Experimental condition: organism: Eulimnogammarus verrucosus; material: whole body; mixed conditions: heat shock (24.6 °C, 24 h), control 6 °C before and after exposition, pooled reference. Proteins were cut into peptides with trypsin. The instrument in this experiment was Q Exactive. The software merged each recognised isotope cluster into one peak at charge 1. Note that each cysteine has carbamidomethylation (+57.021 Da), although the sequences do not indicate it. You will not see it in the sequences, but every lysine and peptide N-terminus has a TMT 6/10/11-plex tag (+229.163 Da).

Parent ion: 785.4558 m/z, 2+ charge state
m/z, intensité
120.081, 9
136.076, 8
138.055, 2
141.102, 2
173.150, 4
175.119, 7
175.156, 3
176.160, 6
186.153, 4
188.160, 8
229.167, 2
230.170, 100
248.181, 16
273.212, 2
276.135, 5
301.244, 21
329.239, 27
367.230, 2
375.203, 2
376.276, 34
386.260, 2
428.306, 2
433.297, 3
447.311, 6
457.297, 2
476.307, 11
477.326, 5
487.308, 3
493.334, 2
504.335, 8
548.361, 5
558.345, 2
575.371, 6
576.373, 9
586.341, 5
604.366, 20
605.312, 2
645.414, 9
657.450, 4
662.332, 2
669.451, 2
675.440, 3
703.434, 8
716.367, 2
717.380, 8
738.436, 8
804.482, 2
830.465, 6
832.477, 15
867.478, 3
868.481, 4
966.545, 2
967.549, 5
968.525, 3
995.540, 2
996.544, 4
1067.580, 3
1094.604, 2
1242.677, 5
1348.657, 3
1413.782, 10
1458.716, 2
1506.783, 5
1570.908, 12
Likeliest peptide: VFQVEYAQK (very high)
Modifications: only the fixed ones | Elemental formula: C68[13C]8H118N14[15N]2O19 | Monoisotopic mass: 1568.8968 Da | Intensity explained: 64% | Backbone bonds with an ion: 8 of 8 | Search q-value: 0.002 | Observed mass: 1568.897 Da | Order not shown by the fragments: none
Peak labels: 376.276 (y1); 504.335 (y2); 575.371 (y3); 738.436 (y4); 867.478 (y5); 966.545 (y6); 1094.604 (y7); 329.239 (b1); 476.307 (b2); 604.366 (b3); 703.434 (b4); 832.477 (b5); 995.540 (b6); 487.308 (y2-NH3); 558.345 (y3-NH3); 301.244 (a1); 576.373 (a3); 675.440 (a4); 804.482 (a5); 967.549 (a6); 276.135 (int FQ); 375.203 (int FQV); 120.081 (immonium F); 136.076 (immonium Y); 230.170 (intact tag)